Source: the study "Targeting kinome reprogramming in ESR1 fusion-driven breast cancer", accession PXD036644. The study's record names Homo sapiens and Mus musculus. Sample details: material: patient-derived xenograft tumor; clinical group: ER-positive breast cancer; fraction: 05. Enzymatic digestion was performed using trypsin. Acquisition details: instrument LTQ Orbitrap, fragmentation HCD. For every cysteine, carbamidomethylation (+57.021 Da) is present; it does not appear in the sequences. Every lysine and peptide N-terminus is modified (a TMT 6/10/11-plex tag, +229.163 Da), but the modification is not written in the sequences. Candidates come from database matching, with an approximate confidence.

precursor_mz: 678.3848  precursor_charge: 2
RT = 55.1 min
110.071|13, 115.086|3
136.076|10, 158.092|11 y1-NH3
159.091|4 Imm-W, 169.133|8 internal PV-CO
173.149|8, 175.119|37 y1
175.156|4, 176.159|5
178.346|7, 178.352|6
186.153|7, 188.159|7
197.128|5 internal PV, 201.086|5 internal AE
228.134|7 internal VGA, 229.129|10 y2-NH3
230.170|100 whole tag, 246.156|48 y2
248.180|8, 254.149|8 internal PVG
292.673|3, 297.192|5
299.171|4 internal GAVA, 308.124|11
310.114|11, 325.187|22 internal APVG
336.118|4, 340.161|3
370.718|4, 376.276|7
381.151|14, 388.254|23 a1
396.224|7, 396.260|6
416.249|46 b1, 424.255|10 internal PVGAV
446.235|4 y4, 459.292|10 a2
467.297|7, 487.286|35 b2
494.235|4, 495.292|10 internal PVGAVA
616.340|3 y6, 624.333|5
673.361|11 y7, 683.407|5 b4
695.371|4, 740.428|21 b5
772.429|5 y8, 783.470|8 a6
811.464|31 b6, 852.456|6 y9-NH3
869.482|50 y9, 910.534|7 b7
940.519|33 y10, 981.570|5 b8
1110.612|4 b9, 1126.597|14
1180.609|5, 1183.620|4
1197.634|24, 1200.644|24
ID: WAPVGAVAEAR
Reliability: 0.99
Monoisotopic mass: 1354.7560 Da | Bond coverage: 10 of 10 | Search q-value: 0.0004 | From protein: RUN domain-containing protein 1 (RUNDC1, Q96C34) | Protein positions: 40-50